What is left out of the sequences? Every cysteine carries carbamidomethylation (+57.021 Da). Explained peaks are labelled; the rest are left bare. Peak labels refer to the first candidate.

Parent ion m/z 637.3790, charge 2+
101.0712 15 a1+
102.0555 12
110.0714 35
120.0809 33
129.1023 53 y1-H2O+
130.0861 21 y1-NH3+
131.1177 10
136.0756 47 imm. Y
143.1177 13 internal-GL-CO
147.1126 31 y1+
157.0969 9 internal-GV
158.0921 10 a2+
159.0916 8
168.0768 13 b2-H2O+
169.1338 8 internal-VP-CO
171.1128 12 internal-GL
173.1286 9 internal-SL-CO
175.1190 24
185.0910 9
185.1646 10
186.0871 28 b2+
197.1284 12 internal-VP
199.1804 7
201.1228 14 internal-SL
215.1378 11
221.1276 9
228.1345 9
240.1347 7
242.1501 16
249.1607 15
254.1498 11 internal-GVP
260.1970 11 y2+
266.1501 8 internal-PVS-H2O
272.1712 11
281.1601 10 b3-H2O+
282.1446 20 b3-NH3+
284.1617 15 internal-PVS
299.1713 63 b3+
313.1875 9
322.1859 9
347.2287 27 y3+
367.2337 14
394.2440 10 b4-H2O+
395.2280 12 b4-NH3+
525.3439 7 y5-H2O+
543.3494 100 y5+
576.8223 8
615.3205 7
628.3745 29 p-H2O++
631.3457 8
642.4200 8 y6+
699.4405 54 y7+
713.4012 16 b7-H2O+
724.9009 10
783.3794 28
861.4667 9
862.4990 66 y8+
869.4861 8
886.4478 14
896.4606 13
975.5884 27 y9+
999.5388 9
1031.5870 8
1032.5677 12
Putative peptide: QGLLYGVPVSLK [99%]
Modifications: none; Precursor mass error: -0.6 ppm; Intensity explained: 67%; Bond coverage: 9 of 11; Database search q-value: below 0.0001; Protein's organism: Mus musculus; Neutral mass: 1272.743 Da

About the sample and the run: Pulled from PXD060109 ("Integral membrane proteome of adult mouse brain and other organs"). Organism(s): Mus musculus. Experimental condition: genotype: wild type; material: forebrain; extract: integral membrane fraction (carbonate-extracted); time: adult. Enzyme used for proteolysis: trypsin.